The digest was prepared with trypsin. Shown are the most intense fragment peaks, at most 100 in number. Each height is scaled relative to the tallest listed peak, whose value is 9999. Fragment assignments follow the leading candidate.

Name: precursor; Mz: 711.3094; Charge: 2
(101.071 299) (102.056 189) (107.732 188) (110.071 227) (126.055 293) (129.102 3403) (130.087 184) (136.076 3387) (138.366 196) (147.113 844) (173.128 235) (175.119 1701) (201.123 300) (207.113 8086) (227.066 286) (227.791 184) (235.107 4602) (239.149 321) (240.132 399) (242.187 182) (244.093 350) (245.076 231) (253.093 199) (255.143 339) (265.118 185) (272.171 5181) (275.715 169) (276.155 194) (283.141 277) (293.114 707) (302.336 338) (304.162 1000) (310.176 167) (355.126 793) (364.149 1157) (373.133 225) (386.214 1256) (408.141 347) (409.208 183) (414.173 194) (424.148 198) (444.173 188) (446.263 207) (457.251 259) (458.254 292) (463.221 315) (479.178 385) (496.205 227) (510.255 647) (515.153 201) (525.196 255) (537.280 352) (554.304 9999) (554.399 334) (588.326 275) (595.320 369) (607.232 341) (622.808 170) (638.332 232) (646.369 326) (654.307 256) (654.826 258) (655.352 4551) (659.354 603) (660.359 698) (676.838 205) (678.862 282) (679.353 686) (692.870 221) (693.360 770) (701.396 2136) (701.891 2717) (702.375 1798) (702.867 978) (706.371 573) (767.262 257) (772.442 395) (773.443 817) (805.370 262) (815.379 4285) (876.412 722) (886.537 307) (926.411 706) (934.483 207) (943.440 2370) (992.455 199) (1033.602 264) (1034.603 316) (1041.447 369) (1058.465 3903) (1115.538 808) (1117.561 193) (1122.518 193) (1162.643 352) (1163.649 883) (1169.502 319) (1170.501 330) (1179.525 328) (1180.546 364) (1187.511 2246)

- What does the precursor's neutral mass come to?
  1420.604 Da, the result of (m/z minus 1.00728) times 2.

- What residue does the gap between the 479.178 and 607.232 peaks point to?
  That is a gap of 128.054, so it matches glutamine (Q) (residue mass 128.059).

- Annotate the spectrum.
  554.304 is y5, 207.113 is a2, 272.171 is y2, 235.107 is b2, 655.352 is y6, 815.379 is y7, 1058.465 is y9, 136.076 is Imm-Y, 943.440 is y8, 1187.511 is y10, 175.119 is y1, 386.214 is y3, 364.149 is b3, 355.126 is internal-EDQ-18, 293.114 is internal-YE, 926.411 is y8-17, 479.178 is b4, 1041.447 is y9-17, 537.280 is y5-17, 244.093 is internal-DQ, 408.141 is internal-YED, 607.232 is b5, 255.143 is y2-17, 1170.501 is y10-18 isotope, 1169.502 is y10-18, 463.221 is y8-18^2+, 101.071 is Imm-Q, 227.066 is internal-ED-18, 283.141 is internal-PAN, 457.251 is y4, 767.262 is b6, 245.076 is internal-ED, 373.133 is internal-EDQ, 102.056 is Imm-E, 265.118 is internal-YE-28

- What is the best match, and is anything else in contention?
  AYEDQC(cam)TPANPR (very strong, 99%)

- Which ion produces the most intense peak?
  The signal at m/z 554.304 is annotated y5: the last 5 residues (PANPR), charge 1+.

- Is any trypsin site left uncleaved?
  No, none.

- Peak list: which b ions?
  b2, b3, b4, b5 and b6.